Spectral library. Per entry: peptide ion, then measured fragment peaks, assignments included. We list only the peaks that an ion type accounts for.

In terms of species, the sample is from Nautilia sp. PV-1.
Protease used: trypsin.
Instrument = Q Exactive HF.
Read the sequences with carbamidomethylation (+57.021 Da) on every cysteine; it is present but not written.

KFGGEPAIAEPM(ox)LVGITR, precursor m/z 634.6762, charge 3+
120.0805 49 immonium F
175.1178 12 y1+
245.0944 48 PM(ox) internal
358.1783 18 PM(ox)L internal
419.7596 15 y8-CH4SO++
446.2697 69 y4+
451.7585 71 y8++
482.2565 15 PAIAE internal
519.2545 22 b5+
545.3404 50 y5+
658.4231 54 y6+
687.3416 59 b7+
800.4261 44 b8+
838.5100 100 y8-CH4SO+
871.4669 23 b9+
902.5086 43 y8+
1000.5092 38 b10+
Match probability: 0.99

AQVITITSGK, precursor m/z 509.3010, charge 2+
129.1021 25 y1-H2O+
130.0858 3 y1-NH3+
147.1126 11 y1+
183.0762 45 b2-NH3+
185.1649 10 VI-CO internal
187.1438 6 IT-CO internal
197.1280 4 IT-H2O internal
200.1025 100 b2+
204.1340 6 y2+
213.1591 5 VI internal
215.1385 11 IT internal
291.1655 26 y3+
299.1700 18 b3+
314.2072 6 VIT internal
374.2003 3 y4-H2O+
392.2130 35 y4+
505.2966 16 y5+
606.3441 42 y6+
719.4276 46 y7+
800.4835 5 y8-H2O+
818.4958 56 y8+
929.5261 14 y9-NH3+
Match probability: 0.99

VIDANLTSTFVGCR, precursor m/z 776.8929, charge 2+
175.1186 9 y1+
185.1644 51 a2+
213.1590 21 b2+
229.1178 4 ID internal
301.1128 10 DAN internal
328.1858 36 b3+
392.1705 23 y3+
399.2209 5 b4+
414.1967 9 IDAN internal
491.2407 16 y4+
496.2382 5 b5-NH3+
513.2640 9 b5+
638.3045 14 y5+
739.3511 13 y6+
826.3840 46 y7+
927.4322 100 y8+
1022.5051 3 y9-H2O+
1040.5146 40 y9+
1137.5248 5 y10-NH3+
1154.5566 34 y10+
1225.5968 16 y11+
1323.5989 10 y12-NH3+
1340.6250 43 y12+
Match probability: 0.99

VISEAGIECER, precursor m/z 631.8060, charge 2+
102.0552 3 immonium E
175.1188 11 y1+
185.1647 68 a2+
189.0869 2 SE-CO internal
213.1597 24 b2+
217.0816 12 SE internal
288.1190 9 SEA internal
464.1910 7 y3+
593.2340 21 y4+
706.3206 8 y5+
763.3385 39 y6+
834.3766 37 y7+
963.4170 18 y8+
1050.4512 100 y9+
Match probability: 0.99